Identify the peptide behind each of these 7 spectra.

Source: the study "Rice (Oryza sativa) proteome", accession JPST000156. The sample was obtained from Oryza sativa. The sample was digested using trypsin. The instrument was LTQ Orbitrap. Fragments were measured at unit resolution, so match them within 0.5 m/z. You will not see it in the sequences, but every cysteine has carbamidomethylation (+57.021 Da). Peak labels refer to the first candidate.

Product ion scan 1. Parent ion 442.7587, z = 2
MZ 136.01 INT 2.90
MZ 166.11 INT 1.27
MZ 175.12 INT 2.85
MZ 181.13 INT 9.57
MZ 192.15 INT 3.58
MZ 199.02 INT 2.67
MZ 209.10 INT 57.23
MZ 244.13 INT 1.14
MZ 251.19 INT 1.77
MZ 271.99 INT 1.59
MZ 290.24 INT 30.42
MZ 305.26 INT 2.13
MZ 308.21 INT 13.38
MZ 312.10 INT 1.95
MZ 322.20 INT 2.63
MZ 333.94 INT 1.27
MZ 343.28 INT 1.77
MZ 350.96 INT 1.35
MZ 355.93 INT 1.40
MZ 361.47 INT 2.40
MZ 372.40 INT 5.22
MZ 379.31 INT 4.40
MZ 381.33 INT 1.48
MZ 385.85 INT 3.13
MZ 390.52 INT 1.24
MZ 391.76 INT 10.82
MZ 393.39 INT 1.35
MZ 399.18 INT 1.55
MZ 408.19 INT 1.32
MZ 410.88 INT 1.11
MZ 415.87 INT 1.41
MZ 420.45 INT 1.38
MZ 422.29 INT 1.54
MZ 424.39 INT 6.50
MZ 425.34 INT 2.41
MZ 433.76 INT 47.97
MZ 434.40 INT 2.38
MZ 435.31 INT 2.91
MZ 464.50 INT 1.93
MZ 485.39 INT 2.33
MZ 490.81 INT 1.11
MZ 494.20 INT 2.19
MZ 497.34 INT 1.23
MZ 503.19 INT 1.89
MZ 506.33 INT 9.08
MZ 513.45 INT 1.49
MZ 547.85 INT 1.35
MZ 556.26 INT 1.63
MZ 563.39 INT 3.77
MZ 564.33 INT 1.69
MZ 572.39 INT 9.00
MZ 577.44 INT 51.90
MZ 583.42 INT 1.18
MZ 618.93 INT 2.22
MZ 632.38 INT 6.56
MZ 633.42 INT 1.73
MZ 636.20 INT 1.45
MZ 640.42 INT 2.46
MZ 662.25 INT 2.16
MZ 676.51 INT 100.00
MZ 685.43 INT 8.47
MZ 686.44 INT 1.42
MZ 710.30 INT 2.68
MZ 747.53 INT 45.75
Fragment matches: y1 175.12, y2 322.20, y3 435.31, y4 506.33, y5 577.44, y6 676.51, y7 747.53, b2 209.10, b3 308.21, b4 379.31, b6 563.39, b7 710.30, y2-NH3 305.26, b2-NH3 192.15, b3-H2O 290.24, a2 181.13, prec-H2O²⁺ 433.76, b6 13C 564.33
Call: HAVAALFR
Est. probability: 0.99
Next best: none found

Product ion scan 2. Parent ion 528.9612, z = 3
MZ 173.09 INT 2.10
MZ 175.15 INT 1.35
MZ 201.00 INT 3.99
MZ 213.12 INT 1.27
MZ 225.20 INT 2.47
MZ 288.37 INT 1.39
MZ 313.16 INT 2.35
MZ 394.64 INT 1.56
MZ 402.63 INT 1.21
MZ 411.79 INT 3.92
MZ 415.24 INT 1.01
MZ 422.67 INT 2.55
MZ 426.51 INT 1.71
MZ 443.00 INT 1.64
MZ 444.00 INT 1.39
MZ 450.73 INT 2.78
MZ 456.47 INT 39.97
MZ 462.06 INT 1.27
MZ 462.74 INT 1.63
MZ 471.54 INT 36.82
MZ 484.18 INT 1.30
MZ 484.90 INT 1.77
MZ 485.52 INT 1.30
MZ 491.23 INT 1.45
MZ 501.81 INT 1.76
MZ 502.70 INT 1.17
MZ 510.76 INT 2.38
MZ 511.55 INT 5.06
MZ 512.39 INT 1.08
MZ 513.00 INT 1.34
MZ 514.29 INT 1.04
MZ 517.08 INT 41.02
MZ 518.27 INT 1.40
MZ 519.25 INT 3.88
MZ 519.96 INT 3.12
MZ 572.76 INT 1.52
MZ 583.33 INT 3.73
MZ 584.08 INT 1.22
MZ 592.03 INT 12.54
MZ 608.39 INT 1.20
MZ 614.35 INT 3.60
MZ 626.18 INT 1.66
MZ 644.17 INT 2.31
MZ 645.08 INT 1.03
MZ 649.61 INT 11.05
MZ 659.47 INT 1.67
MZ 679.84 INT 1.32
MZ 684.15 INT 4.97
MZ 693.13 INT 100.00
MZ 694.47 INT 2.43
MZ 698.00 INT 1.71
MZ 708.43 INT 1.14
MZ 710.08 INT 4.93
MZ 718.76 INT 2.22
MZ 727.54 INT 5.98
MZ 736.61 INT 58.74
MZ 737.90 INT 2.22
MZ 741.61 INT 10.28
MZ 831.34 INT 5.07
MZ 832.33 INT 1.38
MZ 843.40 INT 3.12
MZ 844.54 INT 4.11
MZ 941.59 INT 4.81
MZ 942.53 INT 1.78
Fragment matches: y8 844.54, y9 941.59, y9²⁺ 471.54, y11²⁺ 592.03, y12²⁺ 649.61, y13²⁺ 693.13, y14²⁺ 736.61, b2 201.00, b6 644.17, b7 741.61, y13-H2O³⁺ 456.47, y14-H2O²⁺ 727.54, a2 173.09, b6 13C 645.08, y9 13C 942.53
Call: ISSDQLPGQSGIVKR
Est. probability: 0.99
Next best: none found

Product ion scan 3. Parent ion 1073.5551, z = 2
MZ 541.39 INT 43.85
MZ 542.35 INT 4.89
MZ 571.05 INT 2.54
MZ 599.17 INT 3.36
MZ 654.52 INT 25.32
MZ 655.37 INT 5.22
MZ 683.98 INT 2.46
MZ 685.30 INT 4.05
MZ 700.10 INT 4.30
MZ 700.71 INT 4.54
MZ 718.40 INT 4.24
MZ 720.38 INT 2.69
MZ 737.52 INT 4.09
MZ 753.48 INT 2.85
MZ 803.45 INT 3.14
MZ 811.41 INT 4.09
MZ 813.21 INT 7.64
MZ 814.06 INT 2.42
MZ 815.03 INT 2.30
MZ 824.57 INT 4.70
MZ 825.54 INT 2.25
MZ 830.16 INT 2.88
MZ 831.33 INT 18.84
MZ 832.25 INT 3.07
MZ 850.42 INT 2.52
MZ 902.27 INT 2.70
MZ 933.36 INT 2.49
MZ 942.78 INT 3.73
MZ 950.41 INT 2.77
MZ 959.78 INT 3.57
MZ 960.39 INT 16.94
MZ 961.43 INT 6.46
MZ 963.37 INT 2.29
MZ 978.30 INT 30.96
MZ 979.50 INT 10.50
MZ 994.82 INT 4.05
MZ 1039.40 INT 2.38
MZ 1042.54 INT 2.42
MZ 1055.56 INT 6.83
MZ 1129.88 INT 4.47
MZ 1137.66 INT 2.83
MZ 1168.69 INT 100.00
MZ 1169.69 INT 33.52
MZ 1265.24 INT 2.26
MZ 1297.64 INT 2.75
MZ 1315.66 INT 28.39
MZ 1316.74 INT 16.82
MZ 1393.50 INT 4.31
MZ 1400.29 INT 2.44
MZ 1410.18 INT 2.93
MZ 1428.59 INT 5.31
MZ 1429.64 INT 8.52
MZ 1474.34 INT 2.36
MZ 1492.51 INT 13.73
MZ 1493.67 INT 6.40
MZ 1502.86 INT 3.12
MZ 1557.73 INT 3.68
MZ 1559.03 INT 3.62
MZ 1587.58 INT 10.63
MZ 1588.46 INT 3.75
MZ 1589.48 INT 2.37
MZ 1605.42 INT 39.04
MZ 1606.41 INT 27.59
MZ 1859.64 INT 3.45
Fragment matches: y5 541.39, y6 654.52, y7 753.48, y8 824.57, y11 1168.69, y12 1315.66, y14 1557.73, b6 718.40, b7 831.33, b8 978.30, b12 1393.50, b13 1492.51, b14 1605.42, y12-H2O 1297.64, b6-H2O 700.10, b7-H2O 813.21, b8-H2O 960.39, b14-H2O 1587.58, a7 803.45, a8 950.41, y5 13C 542.35, y6 13C 655.37, b7-H2O 13C 814.06, y8 13C 825.54, b7 13C 832.25, y11 13C 1169.69, y12 13C 1316.74, b13 13C 1493.67, b14-H2O 13C 1588.46, b14 13C 1606.41
Call: ESMLQELFPSCAVLPGVLR
Est. probability: 0.90
Next best: none found

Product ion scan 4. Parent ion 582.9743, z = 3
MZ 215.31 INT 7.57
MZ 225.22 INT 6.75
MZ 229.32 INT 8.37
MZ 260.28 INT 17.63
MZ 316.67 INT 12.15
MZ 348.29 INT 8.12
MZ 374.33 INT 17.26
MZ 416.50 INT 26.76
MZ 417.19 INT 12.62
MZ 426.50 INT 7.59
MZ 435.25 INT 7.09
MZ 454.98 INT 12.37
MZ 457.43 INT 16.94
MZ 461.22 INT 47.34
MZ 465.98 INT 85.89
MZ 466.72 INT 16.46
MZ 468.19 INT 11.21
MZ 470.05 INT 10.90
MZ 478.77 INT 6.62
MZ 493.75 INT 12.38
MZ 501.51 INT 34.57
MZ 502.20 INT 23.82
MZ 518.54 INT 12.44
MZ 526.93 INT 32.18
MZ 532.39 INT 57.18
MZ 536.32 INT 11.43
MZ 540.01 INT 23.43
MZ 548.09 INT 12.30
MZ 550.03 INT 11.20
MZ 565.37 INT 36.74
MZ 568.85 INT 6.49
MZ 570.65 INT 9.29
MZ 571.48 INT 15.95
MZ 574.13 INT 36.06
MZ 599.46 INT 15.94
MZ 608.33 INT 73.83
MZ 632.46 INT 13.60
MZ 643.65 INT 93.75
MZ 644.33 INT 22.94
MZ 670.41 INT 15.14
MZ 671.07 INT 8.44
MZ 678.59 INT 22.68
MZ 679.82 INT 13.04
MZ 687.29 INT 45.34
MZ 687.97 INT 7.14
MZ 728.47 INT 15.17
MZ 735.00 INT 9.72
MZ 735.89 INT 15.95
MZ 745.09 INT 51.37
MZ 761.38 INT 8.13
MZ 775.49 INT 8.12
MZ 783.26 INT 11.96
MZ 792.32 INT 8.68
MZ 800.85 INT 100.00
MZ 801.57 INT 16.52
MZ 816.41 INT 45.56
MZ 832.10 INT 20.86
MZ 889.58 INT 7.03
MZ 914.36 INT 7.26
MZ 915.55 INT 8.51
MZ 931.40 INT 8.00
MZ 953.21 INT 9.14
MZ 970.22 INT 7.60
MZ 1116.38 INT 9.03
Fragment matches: y2 260.28, y3 374.33, y4 461.22, y5 532.39, y8 816.41, y9 915.55, y10²⁺ 493.75, b7 761.38, b8²⁺ 416.50, b9 931.40, b9²⁺ 465.98, b10²⁺ 501.51, b11 1116.38, b12²⁺ 608.33, b13²⁺ 643.65, b14²⁺ 687.29, b16²⁺ 800.85, b9-NH3 914.36, b12-H2O²⁺ 599.46, a4 435.25
Call: QCSSGLQAVANVASNIK
Est. probability: 0.99
Next best: none found

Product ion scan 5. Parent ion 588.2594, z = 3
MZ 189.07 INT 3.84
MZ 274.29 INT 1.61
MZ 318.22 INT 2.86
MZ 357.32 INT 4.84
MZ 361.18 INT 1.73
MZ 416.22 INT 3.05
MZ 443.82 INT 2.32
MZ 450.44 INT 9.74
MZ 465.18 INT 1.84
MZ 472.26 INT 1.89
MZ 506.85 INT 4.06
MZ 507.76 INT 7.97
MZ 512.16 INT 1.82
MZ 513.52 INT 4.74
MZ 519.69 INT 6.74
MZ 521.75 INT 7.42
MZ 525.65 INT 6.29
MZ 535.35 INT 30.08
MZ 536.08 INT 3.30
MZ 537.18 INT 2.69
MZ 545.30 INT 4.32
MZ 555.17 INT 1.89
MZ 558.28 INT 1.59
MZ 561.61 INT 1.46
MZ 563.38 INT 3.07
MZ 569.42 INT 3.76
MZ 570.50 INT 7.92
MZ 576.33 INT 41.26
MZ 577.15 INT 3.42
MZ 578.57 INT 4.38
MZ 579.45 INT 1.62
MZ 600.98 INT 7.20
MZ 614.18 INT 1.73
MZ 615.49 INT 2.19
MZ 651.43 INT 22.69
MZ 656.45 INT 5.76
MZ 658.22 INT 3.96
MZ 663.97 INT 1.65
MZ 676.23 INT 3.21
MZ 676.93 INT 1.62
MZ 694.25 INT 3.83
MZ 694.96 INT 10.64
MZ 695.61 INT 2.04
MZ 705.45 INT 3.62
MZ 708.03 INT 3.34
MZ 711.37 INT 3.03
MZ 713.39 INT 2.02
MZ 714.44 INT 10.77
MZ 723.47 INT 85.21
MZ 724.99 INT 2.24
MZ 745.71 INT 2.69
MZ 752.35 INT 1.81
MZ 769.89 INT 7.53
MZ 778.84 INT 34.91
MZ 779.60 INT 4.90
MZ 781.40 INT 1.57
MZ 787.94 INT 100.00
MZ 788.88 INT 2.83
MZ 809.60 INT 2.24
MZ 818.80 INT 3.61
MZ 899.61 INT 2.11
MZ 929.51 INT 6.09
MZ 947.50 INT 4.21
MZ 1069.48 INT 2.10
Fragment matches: y7 713.39, y8 899.61, y8²⁺ 450.44, y9²⁺ 506.85, y10 1069.48, y10²⁺ 535.35, y11²⁺ 600.98, y12²⁺ 651.43, y13²⁺ 694.96, y14²⁺ 723.47, y15²⁺ 787.94, b2 189.07, b3 318.22, b7 694.25, y14-H2O²⁺ 714.44, y15-H2O²⁺ 778.84, b6-H2O 545.30, b7-H2O 676.23
Call: GMEGSTMGIWSAHGEGR
Est. probability: 0.99
Next best: none found

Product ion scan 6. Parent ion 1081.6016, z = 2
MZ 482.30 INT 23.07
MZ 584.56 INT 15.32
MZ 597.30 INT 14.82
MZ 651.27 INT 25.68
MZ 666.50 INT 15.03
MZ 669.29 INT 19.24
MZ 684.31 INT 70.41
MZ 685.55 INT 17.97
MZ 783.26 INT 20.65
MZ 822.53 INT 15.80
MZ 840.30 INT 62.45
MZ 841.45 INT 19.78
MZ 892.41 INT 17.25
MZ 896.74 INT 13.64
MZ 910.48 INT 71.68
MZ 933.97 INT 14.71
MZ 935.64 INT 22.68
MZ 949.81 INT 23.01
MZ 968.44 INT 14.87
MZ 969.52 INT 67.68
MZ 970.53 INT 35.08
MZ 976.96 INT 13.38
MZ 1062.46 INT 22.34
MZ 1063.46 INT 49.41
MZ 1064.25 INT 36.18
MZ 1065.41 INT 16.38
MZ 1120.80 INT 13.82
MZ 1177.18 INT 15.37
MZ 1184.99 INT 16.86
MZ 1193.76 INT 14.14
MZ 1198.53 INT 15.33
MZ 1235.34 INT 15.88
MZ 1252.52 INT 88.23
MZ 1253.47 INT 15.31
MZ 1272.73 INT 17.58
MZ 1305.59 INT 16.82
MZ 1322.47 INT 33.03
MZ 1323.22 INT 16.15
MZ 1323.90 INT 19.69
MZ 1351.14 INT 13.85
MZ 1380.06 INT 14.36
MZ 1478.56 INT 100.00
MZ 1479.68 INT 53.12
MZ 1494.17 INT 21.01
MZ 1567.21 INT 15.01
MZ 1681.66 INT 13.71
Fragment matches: y4 482.30, y5 597.30, y6 684.31, y7 783.26, y8 840.30, y9 969.52, y12 1252.52, y18²⁺ 968.44, b6 669.29, b8 910.48, b11 1193.76, b12 1322.47, b14 1478.56, b6-H2O 651.27, b8-H2O 892.41, b10-H2O 1062.46, b10-NH3 1063.46, b12-NH3 1305.59, y8 13C 841.45, y9 13C 970.53, y12 13C 1253.47, b14 13C 1479.68
Call: LLSLELLQGLLEGVSDSFTK
Est. probability: 0.90
Next best: none found

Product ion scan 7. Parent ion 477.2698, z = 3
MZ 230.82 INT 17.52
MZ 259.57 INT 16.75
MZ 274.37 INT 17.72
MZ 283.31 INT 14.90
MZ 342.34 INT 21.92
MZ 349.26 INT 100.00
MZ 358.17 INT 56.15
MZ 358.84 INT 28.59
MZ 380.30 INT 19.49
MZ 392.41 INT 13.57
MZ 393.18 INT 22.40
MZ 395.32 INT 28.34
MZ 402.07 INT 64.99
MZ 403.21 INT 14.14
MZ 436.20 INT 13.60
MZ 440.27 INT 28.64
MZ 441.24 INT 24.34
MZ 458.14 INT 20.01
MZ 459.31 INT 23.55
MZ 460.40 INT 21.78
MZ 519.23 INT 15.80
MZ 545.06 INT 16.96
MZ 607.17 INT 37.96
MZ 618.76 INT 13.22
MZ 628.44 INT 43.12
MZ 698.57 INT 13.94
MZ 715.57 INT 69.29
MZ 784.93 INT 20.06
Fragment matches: y2 274.37, y3²⁺ 230.82, y7²⁺ 402.07, y11-H2O²⁺ 607.17, b7-H2O²⁺ or y6-H2O²⁺ 349.26, y6²⁺ or b7²⁺ 358.17, b6 or b12²⁺ 628.44, y6 or b7 715.57
Call: AKPFAISPGTWVR
Est. probability: 0.99
Next best: none found